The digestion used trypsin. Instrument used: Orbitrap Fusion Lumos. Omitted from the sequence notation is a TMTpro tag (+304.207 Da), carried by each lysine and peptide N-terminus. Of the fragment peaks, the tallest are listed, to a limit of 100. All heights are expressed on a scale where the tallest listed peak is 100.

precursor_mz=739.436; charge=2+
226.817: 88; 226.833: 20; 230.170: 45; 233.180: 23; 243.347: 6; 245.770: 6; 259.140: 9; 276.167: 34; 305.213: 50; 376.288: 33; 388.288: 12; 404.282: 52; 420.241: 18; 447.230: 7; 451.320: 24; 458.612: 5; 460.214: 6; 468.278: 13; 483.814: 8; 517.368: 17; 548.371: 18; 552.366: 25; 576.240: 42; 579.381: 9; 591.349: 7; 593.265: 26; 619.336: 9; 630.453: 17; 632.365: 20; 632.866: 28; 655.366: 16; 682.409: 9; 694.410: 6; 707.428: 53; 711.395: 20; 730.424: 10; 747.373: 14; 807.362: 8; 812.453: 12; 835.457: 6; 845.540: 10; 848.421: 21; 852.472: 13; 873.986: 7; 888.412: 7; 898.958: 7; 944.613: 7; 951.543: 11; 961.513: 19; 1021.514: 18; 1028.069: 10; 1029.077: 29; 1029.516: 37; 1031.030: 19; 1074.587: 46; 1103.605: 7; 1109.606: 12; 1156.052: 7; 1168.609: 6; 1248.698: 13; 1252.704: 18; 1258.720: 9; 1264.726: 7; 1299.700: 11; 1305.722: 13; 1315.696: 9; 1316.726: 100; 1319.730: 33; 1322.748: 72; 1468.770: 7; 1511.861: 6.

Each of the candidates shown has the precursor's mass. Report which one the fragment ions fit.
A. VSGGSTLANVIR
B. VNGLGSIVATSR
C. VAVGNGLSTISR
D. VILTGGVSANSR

VILTGGVSANSR, labeled D.

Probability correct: 99%
Annotation: 305.213: cleaved tag, 376.288: a1, 404.282: b1, 447.230: y4, 517.368: b2, 630.453: b3, 730.424: precursor-18^2, 747.373: y8, 845.540: b6, 848.421: y9, 944.613: b7, 961.513: y10, 1074.587: y11